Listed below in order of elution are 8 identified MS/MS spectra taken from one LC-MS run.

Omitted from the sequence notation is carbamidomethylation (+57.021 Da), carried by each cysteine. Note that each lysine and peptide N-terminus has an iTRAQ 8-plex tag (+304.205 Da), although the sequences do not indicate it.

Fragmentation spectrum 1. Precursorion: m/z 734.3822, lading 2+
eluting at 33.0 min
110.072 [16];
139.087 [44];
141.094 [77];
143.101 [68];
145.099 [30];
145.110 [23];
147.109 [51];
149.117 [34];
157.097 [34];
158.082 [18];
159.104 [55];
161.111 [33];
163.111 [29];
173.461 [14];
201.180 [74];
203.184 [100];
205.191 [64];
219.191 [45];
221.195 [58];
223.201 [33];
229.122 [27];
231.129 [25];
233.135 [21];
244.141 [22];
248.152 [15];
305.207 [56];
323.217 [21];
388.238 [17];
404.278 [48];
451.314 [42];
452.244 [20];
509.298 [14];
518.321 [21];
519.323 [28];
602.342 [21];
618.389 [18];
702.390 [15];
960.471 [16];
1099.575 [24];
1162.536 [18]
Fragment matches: 451.314: y(1), 452.244: b(1), 602.342: b(3)-CH4SO, 702.390: precursor-CH4SO^2
Interpretation: M[Oxidation]VDGYMK
Match probability: 90%
Close rivals: none found
PTMs: oxidation on M1; Measured neutral mass: 1466.750 Da

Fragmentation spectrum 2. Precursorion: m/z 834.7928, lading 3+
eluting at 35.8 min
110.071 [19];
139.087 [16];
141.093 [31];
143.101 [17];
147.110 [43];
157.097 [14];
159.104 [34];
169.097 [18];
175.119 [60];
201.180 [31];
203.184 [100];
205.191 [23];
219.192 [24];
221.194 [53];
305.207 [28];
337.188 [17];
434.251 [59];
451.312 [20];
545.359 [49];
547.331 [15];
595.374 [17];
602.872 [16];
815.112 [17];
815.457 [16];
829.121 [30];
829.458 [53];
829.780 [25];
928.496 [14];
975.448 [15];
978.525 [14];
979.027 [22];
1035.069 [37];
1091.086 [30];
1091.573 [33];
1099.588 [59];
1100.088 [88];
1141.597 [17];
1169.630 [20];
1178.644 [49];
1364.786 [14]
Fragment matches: 175.119: y(1), 434.251: b(1), 545.359: y(6)^2, 547.331: b(2), 602.872: y(7)^2, 829.121: precursor-NH3^3, 829.458: precursor-NH3^3 iso1, 978.525: y(13)^2, 979.027: y(13)^2 iso1, 1035.069: y(14)^2, 1099.588: b(13)-NH3^2, 1100.088: b(13)-NH3^2 iso1
Interpretation: ELTYQTEEDRKNVLR
Match probability: 90%
Close rivals: none found
PTMs: only the fixed ones; Measured neutral mass: 2501.357 Da

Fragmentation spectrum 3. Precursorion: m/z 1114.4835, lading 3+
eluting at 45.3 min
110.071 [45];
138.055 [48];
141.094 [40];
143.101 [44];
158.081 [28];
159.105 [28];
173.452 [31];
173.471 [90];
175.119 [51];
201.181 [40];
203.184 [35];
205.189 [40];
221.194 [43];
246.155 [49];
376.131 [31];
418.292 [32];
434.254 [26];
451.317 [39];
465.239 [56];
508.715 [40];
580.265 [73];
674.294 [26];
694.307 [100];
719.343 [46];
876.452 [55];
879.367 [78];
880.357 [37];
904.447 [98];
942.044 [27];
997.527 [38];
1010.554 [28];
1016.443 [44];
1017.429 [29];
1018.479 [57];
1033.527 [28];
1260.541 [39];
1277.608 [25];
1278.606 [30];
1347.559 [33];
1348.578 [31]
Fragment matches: 110.071: imm(H), 175.119: y(1), 246.155: y(2), 465.239: b(1), 508.715: y(8)^2, 580.265: b(2), 674.294: y(11)^2, 694.307: b(4), 719.343: y(6), 876.452: a(6), 879.367: y(7), 904.447: b(6), 1018.479: b(7), 1260.541: y(10), 1347.559: y(11)
Interpretation: CDGGPINCTNVQVCDSPFHCSQEEAR
Match probability: 90%
Close rivals: none found
PTMs: only the fixed ones; Measured neutral mass: 3340.429 Da

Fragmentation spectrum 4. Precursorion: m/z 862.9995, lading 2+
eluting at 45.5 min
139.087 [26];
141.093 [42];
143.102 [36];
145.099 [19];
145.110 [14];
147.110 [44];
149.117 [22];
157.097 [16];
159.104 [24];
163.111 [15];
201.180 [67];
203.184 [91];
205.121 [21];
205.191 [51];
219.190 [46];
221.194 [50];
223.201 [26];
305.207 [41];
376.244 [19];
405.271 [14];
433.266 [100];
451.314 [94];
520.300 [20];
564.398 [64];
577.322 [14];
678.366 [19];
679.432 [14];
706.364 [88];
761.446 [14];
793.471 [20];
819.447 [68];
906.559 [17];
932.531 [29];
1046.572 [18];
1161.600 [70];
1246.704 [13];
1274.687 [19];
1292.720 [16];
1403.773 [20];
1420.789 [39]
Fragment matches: 405.271: a(1), 433.266: b(1), 451.314: y(1), 520.300: b(2), 564.398: y(2), 577.322: b(3), 678.366: a(4), 679.432: y(3), 706.364: b(4), 793.471: y(4), 819.447: b(5), 906.559: y(5), 932.531: b(6), 1046.572: b(7), 1161.600: b(8), 1274.687: b(9), 1292.720: y(9)
Interpretation: QSGEILNDIK
Match probability: 99%
Close rivals: none found
PTMs: only the fixed ones; Measured neutral mass: 1723.984 Da

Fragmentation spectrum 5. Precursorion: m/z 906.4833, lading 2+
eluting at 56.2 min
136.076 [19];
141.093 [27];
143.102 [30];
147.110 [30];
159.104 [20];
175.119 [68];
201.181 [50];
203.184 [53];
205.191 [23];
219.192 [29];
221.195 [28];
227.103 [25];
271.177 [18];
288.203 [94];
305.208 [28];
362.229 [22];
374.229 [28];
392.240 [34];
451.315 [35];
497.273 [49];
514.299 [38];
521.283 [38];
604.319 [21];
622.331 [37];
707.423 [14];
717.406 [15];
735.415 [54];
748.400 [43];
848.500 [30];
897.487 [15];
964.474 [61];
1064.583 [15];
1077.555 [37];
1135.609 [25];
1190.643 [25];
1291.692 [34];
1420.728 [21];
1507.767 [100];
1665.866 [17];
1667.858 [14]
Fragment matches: 136.076: imm(Y), 175.119: y(1), 227.103: PE internal, 271.177: y(2)-NH3, 288.203: y(2), 392.240: b(1), 497.273: y(4)-NH3, 514.299: y(4), 521.283: b(2), 604.319: b(3)-H2O, 622.331: b(3), 707.423: a(4), 717.406: b(4)-H2O, 735.415: b(4), 748.400: y(6), 848.500: b(5), 897.487: precursor-H2O^2, 964.474: y(8), 1064.583: b(7), 1077.555: y(9), 1135.609: b(8), 1190.643: y(10), 1291.692: y(11), 1420.728: y(12)
Interpretation: SETLISEAYPEIR
Match probability: 99%
Close rivals: none found
PTMs: only the fixed ones; Measured neutral mass: 1810.952 Da

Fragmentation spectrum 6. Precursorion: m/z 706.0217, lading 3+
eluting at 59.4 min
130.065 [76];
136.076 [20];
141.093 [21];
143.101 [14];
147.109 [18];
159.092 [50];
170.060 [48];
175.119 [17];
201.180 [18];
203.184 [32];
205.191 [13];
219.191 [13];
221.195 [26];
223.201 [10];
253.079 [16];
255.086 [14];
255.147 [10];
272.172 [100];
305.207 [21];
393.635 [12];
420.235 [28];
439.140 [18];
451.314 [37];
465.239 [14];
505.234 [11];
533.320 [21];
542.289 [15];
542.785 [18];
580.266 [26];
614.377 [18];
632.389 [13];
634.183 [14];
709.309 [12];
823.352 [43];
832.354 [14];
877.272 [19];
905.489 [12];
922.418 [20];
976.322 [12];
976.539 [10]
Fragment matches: 136.076: imm(Y), 175.119: y(1), 255.147: y(2)-NH3, 272.172: y(2), 420.235: b(1), 533.320: b(2), 614.377: b(3)-H2O, 632.389: b(3), 905.489: b(6), 976.539: b(7)
Interpretation: DIVGSEAFQDYVTDPR
Match probability: 90%
Close rivals: none found
PTMs: only the fixed ones; Measured neutral mass: 2115.043 Da

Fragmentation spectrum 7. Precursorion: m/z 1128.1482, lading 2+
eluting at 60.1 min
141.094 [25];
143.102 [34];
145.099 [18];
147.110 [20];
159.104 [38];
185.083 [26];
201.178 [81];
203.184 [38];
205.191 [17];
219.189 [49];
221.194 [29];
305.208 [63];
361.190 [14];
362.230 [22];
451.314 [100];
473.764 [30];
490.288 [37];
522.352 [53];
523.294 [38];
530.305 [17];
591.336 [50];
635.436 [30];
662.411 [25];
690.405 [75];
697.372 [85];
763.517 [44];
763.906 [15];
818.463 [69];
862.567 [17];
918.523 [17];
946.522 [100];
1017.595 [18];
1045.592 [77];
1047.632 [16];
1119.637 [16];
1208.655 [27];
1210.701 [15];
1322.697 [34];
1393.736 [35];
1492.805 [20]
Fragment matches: 362.230: b(1), 451.314: y(1), 490.288: b(2), 522.352: y(2), 591.336: b(3), 635.436: y(3), 662.411: a(4), 690.405: b(4), 818.463: b(5), 862.567: y(6), 918.523: a(6), 946.522: b(6), 1017.595: a(7), 1045.592: b(7), 1047.632: y(8), 1119.637: precursor-NH3^2, 1208.655: b(8), 1210.701: y(9), 1322.697: b(9), 1393.736: b(10), 1492.805: b(11)
Interpretation: GQTVQQVYNAVGALAK
Match probability: 99%
Close rivals: none found
PTMs: only the fixed ones; Measured neutral mass: 2254.282 Da

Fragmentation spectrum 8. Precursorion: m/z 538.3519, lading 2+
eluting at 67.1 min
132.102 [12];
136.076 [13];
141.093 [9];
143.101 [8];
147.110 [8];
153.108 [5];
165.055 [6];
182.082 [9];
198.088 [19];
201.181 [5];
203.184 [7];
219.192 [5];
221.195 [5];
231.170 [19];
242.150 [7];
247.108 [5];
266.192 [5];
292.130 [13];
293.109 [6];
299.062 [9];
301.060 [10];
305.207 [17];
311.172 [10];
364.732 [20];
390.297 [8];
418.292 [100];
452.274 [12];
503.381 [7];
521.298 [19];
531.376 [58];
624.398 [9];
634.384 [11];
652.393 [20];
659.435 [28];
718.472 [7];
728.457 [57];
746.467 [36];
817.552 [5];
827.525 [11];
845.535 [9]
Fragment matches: 132.102: y(1), 231.170: y(2), 242.150: LQ internal, 390.297: a(1), 418.292: b(1), 503.381: a(2), 531.376: b(2), 659.435: b(3), 718.472: a(4), 728.457: b(4)-H2O, 746.467: b(4), 827.525: b(5)-H2O, 845.535: b(5)
Interpretation: LLQSVVI
Match probability: 99%
Close rivals: none found
PTMs: only the fixed ones; Measured neutral mass: 1074.689 Da

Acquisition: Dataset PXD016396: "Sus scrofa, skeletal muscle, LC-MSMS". The sample originates from Sus scrofa domesticus. Enzyme used for proteolysis: trypsin. Mass spectrometer: Orbitrap Fusion. Fragmentation method: HCD.